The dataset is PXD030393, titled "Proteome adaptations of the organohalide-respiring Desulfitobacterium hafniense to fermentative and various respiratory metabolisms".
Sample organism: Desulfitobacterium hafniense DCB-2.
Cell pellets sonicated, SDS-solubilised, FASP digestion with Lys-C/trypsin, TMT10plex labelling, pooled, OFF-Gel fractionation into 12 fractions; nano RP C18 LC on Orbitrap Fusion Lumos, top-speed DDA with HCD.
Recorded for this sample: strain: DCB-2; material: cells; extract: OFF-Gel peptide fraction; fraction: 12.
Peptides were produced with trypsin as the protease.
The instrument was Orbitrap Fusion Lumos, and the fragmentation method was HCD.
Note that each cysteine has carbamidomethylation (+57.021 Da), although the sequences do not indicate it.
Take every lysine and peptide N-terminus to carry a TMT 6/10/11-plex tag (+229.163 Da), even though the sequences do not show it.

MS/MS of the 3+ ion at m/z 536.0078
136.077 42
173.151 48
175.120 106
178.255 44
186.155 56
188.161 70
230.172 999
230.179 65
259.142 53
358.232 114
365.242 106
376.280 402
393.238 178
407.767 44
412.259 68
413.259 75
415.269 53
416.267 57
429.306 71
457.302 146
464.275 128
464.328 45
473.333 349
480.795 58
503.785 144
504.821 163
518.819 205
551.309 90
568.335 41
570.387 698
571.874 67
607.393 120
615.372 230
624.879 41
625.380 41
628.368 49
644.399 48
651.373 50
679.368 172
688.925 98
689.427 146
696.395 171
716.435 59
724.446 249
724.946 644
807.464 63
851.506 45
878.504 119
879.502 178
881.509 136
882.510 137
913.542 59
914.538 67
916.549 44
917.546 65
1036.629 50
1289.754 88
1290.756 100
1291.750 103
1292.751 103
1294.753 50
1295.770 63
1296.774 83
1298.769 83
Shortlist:
  YASQKPPK: 0.99
Modified residues: only the fixed ones
Elemental formula: C66[13C]12H127N14[15N]3O18
Theoretical neutral mass: 1604.9859 Da
Matched intensity: 44%
Backbone bonds with an ion: 7 of 7
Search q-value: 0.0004
Organism: Desulfitobacterium hafniense
Observed mass: 1605.002 Da
Ion assignments: 376.280 -> y1, 473.333 -> y2, 570.387 -> y3, 464.328 -> y4²⁺, 571.874 -> y6²⁺, 607.393 -> y7²⁺, 393.238 -> b1, 464.275 -> b2, 551.309 -> b3, 679.368 -> b4, 1036.629 -> b5, 518.819 -> b5²⁺, 365.242 -> a1, 651.373 -> a4, 644.399 -> int. ASQK, 136.077 -> immonium Y, 230.172 -> cleaved tag